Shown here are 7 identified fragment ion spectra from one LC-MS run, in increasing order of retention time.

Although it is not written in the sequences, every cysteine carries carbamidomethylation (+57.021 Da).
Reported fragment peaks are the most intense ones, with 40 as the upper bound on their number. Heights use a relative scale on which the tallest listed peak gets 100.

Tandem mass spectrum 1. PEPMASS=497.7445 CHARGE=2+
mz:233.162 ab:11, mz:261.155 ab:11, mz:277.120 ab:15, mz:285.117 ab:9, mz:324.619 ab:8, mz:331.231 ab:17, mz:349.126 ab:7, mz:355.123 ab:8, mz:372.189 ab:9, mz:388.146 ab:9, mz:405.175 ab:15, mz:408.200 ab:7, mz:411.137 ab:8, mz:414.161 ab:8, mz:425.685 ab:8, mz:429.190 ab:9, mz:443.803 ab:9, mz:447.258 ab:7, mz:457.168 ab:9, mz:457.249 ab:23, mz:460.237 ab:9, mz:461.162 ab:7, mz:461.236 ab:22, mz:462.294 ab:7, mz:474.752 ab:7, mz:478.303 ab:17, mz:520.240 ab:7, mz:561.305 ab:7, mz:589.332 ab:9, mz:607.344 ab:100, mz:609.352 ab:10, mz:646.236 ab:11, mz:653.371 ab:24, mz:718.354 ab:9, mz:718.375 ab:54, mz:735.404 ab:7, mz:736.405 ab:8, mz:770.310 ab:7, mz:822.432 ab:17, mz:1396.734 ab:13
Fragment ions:
| m/z | ion |
|---|---|
| 331.231 | y3 +LAK |
| 478.303 | y4 +F |
| 607.344 | y5 +E |
| 735.404 | y6 +Q |
| 822.432 | y7 +S |
| 388.146 | b4 |
| 589.332 | y5-H2O |
| 718.375 | y6-NH3 |
| 646.236 | b6-H2O |
| 277.120 | internal EF |
| 405.175 | internal QEF |
| 461.236 | internal EFLA |
Ranking: {"GDSQEFLAK": "secure"}
Modified residues: none | Intensity explained: 53% | Precursor neutral mass: 993.474 Da | Residues the ladder does not order: G1-D2, L7-K9

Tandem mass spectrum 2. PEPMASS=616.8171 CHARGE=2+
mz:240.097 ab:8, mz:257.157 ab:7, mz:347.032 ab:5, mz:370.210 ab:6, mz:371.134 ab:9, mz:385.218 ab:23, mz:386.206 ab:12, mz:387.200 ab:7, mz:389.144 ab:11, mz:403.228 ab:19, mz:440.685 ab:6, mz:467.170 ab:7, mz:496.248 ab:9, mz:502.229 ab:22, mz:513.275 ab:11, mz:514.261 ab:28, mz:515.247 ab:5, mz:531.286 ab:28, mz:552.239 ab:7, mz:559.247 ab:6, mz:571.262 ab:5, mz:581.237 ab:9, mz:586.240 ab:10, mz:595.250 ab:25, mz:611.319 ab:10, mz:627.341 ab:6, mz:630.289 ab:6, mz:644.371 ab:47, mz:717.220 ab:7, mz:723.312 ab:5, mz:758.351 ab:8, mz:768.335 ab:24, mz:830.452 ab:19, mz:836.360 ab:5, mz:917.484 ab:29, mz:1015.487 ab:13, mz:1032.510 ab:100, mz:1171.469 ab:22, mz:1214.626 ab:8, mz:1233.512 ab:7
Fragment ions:
| m/z | ion |
|---|---|
| 403.228 | y3 +QQK |
| 531.286 | y4 +Q |
| 644.371 | y5 +L |
| 830.452 | y6 +W |
| 917.484 | y7 +S |
| 1032.510 | y8 +D |
| 385.218 | y3-H2O |
| 386.206 | y3-NH3 |
| 513.275 | y4-H2O |
| 514.261 | y4-NH3 |
| 627.341 | y5-NH3 |
| 1015.487 | y8-NH3 |
| 370.210 | internal LQQ |
| 371.134 | internal DSW-H2O |
| 387.200 | internal SWL |
| 389.144 | internal DSW |
| 502.229 | internal DSWL |
Ranking: {"TVDSWLQQQK": "secure"}
Modified residues: none | Intensity explained: 65% | Precursor neutral mass: 1231.620 Da | Residues the ladder does not order: T1-V2, Q8-K10

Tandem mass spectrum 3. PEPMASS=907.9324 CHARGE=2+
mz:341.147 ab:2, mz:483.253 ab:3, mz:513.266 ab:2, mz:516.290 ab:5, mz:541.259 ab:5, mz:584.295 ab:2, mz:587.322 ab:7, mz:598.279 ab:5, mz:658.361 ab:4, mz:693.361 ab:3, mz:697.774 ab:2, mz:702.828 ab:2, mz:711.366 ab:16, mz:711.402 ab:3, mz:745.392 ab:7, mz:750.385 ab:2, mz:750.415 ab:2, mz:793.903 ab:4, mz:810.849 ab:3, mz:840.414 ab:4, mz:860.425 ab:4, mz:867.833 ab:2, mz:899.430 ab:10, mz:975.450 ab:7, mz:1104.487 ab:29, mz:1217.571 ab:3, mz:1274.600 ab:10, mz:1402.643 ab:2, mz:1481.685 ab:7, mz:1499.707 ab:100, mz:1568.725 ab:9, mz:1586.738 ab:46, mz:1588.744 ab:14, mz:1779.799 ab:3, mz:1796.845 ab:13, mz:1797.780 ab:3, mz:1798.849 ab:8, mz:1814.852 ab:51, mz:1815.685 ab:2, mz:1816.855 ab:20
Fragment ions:
| m/z | ion |
|---|---|
| 516.290 | y4 |
| 587.322 | y5 +A |
| 658.361 | y6 +A |
| 745.392 | y7 +S |
| 860.425 | y8 +D |
| 975.450 | y9 +D |
| 1104.487 | y10 +E |
| 1217.571 | y11 +I |
| 1274.600 | y12 +G |
| 1402.643 | y13 +Q |
| 1499.707 | y14 +P |
| 1586.738 | y15 +S |
| 541.259 | b5 |
| 598.279 | b6 +G |
| 711.366 | b7 +I |
| 840.414 | b8 +E |
| 1481.685 | y14-H2O |
| 1568.725 | y15-H2O |
| 693.361 | b7-H2O |
| 513.266 | a5 |
| 899.430 | precursor-NH3++ |
| 1814.852 | precursor |
Ranking: {"VESPQGIEDDSAANNIR": "secure"}
Modified residues: none | Intensity explained: 79% | Precursor neutral mass: 1813.850 Da | Residues the ladder does not order: V1-E2, N14-R17

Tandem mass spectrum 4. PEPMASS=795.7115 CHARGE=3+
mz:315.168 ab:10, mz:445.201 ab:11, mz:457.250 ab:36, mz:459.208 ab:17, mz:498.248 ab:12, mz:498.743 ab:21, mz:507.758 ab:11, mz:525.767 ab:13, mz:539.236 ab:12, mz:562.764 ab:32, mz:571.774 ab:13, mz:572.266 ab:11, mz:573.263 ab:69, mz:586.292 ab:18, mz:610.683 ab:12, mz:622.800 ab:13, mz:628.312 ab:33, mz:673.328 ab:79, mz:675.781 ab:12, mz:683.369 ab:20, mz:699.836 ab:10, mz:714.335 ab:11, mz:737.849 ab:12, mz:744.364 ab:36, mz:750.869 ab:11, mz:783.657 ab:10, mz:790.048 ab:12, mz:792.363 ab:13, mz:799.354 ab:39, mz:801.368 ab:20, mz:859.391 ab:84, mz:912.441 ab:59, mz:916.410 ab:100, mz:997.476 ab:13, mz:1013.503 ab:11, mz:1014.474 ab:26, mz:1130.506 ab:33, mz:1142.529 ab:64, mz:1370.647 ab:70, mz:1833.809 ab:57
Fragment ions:
| m/z | ion |
|---|---|
| 457.250 | y4 |
| 586.292 | y5 +E |
| 673.328 | y6 +S |
| 744.364 | y7 +A |
| 859.391 | y8 +D |
| 916.410 | y9 +G |
| 1130.506 | y11 +DV |
| 573.263 | b5 |
| 799.354 | b7 +PE |
| 912.441 | b8 +I |
| 1013.503 | b9 +T |
| 1142.529 | b10 +E |
| 571.774 | b10++ |
| 628.312 | b11++ +L |
| 1370.647 | b12 +D |
| 997.476 | y10-H2O |
| 498.248 | b9-H2O++ |
| 498.743 | b9-NH3++ |
| 562.764 | b10-H2O++ |
| 459.208 | internal TELD |
Ranking: {"KQNSDPEITELDVGDASEPQGR": "secure"}
Modified residues: none | Intensity explained: 73% | Precursor neutral mass: 2384.113 Da | Residues the ladder does not order: K1-D5, P6-E7, P19-R22

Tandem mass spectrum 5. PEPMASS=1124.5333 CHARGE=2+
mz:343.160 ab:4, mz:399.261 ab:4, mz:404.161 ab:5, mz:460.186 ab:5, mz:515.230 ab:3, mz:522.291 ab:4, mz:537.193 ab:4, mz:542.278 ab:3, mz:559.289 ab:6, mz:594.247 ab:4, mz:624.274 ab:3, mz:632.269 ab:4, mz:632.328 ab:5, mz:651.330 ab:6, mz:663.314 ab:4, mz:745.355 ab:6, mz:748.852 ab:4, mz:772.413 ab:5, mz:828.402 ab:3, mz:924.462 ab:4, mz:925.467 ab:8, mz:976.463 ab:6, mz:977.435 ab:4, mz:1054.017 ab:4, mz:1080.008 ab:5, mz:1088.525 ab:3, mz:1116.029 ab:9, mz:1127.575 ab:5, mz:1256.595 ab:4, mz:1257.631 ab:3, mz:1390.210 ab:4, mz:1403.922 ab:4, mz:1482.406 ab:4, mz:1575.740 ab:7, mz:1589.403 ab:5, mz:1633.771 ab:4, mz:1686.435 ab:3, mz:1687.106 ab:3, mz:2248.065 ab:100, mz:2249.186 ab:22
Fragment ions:
| m/z | ion |
|---|---|
| 522.291 | y4 |
| 651.330 | y5 +E |
| 924.462 | y8 +ATT |
| 399.261 | b4 |
| 559.289 | b5 +C |
| 745.355 | b7 +AD |
| 828.402 | b8-H2O |
| 1116.029 | precursor-NH3++ |
| 2248.065 | precursor |
Ranking: {"ILATCADTFETTATTEFEVK": "probable"}
Modified residues: only the fixed ones | Intensity explained: 48% | Precursor neutral mass: 2247.052 Da | Residues the ladder does not order: I1-T4, A6-D7, T8-T12, A13-T15, F17-K20

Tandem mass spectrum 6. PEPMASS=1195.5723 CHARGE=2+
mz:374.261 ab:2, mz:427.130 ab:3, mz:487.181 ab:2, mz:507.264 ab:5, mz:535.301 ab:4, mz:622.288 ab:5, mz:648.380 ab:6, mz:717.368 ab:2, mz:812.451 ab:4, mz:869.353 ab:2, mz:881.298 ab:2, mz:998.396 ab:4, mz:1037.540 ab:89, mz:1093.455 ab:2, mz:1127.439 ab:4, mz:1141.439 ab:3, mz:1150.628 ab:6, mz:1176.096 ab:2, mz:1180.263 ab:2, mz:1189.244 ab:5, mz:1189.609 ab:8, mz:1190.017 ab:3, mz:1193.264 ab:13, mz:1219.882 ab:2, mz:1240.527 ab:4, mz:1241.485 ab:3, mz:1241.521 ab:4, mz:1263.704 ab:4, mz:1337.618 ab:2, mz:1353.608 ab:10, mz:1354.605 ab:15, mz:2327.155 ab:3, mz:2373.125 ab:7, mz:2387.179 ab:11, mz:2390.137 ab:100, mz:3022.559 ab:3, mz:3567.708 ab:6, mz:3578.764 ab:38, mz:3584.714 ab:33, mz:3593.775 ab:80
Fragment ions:
| m/z | ion |
|---|---|
| 535.301 | y4 |
| 648.380 | y5 +L |
| 1037.540 | y8 +PEY |
| 1150.628 | y9 +I |
| 1263.704 | y10 +L |
| 507.264 | b4 |
| 622.288 | b5 +D |
| 869.353 | b7 +SC |
| 998.396 | b8 +E |
| 1127.439 | b9 +E |
| 1240.527 | b10 +L |
| 1353.608 | b11 +I |
| 2390.137 | precursor |
| 1241.521 | b10 M+1 |
| 1354.605 | b11 M+1 |
Ranking: {"VFIM[Oxidation]DSCEELIPEYLNFVR": "secure"}
Modified residues: oxidation on M4 | Intensity explained: 52% | Precursor neutral mass: 2389.130 Da | Residues the ladder does not order: V1-M4, S6-C7, P12-Y14, N16-R19

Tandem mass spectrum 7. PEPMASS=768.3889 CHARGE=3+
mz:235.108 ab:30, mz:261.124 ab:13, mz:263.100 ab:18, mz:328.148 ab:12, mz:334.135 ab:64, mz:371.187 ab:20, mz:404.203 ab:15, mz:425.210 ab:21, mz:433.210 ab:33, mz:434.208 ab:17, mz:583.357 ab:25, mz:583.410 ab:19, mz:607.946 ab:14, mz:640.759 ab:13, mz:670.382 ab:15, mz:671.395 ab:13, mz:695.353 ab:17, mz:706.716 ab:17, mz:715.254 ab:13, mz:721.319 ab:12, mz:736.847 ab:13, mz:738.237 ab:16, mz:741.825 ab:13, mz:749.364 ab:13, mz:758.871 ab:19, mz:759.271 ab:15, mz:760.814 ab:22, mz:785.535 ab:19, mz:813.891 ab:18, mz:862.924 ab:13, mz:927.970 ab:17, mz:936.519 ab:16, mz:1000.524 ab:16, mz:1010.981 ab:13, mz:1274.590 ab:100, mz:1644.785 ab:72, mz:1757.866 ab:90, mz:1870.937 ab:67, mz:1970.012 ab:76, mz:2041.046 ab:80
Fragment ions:
| m/z | ion |
|---|---|
| 583.357 | y5 |
| 670.382 | y6 +S |
| 1000.524 | y9 +CGI |
| 1274.590 | y11 +CN |
| 1644.785 | y14 +EQL |
| 1757.866 | y15 +L |
| 1870.937 | y16 +L |
| 1970.012 | y17 +V |
| 2041.046 | y18 +A |
| 263.100 | b2 +DF |
| 334.135 | b3 +A |
| 433.210 | b4 +V |
| 749.364 | y13-H2O++ |
| 813.891 | y14-H2O++ |
| 235.108 | a2 |
| 425.210 | internal SSLH |
Ranking: {"DFAVLLEQLCNCGISSLHVK": "probable"}
Modified residues: only the fixed ones | Intensity explained: 67% | Precursor neutral mass: 2302.145 Da | Residues the ladder does not order: D1-F2, E7-L9, C10-N11, C12-I14, S16-K20

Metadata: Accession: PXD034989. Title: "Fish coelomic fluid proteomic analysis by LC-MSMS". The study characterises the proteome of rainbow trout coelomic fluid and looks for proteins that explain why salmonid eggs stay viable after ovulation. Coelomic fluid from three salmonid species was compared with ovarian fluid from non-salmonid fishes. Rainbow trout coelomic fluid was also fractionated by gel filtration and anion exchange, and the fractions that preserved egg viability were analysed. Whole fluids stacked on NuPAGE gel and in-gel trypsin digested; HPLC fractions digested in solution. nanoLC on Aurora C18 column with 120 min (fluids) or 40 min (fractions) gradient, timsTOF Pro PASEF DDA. Protease used: trypsin. The peptides were measured on timsTOF Pro.